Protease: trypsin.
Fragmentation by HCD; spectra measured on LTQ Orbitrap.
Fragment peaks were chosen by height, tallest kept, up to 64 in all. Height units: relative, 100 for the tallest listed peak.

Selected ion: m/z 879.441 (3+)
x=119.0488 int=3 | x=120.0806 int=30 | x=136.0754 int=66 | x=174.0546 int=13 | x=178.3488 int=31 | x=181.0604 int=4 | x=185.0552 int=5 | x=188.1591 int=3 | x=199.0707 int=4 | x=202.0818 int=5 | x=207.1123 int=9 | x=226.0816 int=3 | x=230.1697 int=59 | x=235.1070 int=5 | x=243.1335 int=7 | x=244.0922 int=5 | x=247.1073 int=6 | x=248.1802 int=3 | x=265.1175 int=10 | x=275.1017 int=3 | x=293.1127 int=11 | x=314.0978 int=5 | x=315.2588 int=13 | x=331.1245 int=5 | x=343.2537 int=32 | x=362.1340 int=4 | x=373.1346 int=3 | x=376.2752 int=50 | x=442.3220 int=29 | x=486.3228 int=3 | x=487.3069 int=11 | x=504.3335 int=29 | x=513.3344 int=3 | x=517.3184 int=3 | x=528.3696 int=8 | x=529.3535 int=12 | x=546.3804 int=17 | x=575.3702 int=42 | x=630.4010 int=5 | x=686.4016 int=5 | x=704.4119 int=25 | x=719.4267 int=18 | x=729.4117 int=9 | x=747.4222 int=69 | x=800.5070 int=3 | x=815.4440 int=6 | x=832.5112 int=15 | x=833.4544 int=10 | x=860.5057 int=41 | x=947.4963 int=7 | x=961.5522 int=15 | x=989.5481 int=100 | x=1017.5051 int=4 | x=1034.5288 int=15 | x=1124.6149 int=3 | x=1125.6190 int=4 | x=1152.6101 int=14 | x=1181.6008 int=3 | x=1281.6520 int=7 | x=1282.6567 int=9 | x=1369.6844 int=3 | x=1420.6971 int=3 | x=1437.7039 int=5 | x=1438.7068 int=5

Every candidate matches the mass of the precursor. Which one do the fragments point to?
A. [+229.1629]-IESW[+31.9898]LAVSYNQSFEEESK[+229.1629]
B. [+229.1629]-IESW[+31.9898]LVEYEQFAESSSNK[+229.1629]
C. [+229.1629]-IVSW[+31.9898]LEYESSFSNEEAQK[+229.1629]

[+229.1629]-IVSW[+31.9898]LEYESSFSNEEAQK[+229.1629], listed as C. Match counts for b and y ions: 2 for A, 4 for B and 16 for C.

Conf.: 0.90
Peak identities: {"120.0806": "immonium F", "136.0754": "immonium Y", "202.0818": "int(SN)", "207.1123": "int(SF-CO)", "226.0816": "int(NE-H2O)", "230.1697": "intact tag", "235.1070": "int(SF)", "243.1335": "int(LE)", "244.0922": "int(NE)", "265.1175": "int(EY-CO)", "275.1017": "int(EY-H2O)", "293.1127": "int(EY)", "315.2588": "a(1)", "331.1245": "int(SNE)", "343.2537": "b(1)", "373.1346": "int(NEE)", "376.2752": "y(1)", "442.3220": "b(2)", "486.3228": "y(2)-H2O", "487.3069": "y(2)-NH3", "504.3335": "y(2)", "529.3535": "b(3)", "575.3702": "y(3)", "686.4016": "y(4)-H2O", "704.4119": "y(4)", "719.4267": "a(4)", "729.4117": "b(4)-H2O", "747.4222": "b(4)", "815.4440": "y(5)-H2O", "832.5112": "a(5)", "833.4544": "y(5)", "860.5057": "b(5)", "947.4963": "y(6)", "961.5522": "a(6)", "989.5481": "b(6)", "1017.5051": "y(7)-NH3", "1034.5288": "y(7)", "1124.6149": "a(7)", "1125.6190": "a(7) iso1", "1152.6101": "b(7)", "1181.6008": "y(8)", "1281.6520": "b(8)", "1282.6567": "b(8) iso1", "1437.7039": "b(10)-H2O", "1438.7068": "b(10)-H2O iso1"}